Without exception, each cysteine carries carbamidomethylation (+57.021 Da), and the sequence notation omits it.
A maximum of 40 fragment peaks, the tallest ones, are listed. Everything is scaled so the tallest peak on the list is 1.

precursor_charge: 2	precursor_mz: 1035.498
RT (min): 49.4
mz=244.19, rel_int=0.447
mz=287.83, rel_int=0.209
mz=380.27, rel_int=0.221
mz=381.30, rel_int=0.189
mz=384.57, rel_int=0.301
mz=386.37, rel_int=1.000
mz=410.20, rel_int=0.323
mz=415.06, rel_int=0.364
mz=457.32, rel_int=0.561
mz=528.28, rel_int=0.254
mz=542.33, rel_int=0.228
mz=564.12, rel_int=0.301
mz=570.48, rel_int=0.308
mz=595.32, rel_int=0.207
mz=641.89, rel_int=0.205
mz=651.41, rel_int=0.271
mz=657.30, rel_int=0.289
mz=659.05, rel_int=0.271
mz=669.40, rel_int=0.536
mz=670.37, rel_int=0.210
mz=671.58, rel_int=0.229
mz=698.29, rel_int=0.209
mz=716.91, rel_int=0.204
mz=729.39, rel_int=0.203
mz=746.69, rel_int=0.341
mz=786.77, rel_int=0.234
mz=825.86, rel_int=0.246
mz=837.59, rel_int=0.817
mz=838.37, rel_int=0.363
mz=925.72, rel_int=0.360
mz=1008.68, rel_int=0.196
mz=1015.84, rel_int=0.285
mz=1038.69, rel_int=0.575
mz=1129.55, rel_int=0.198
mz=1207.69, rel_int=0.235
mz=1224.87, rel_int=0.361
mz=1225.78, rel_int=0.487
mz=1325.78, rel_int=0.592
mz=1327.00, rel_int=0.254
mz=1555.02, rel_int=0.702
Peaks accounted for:
386.37 → y4
415.06 → b5
457.32 → y5
651.41 → y7-H2O
657.30 → b8-NH3
669.40 → y7
670.37 → y7 isotope
837.59 → y9
1038.69 → y12
1129.55 → b13-NH3
1207.69 → y13-NH3
1224.87 → y13
1325.78 → y14
1555.02 → y17
Likeliest peptide: GTQAGTTGATWGGSPAPDAPAAK (confidence 0.90)
Modified residues: none; Calculated monoisotopic mass: 2068.9814 Da; Cleavages seen: 9 of 22; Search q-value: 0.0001; From protein: AlgP-related protein (DR_1480, Q9RUB1); Protein positions: 426-448; Taxon: Deinococcus radiodurans

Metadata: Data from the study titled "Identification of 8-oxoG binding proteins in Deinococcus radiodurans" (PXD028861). This one is from Deinococcus radiodurans R1 = ATCC 13939 = DSM 20539. Experimental condition: strain: R1 (ATCC 13939); material: whole-cell lysate; genotype: wild type; treatment: 8-oxoG-modified RNA bait; medium: TGY; time: harvested at OD600 0.8; extract: RNA affinity pull-down eluate. Proteolytic enzyme: trypsin. Frag. method: HCD. Fragments were measured at unit resolution, so match them within 0.5 m/z.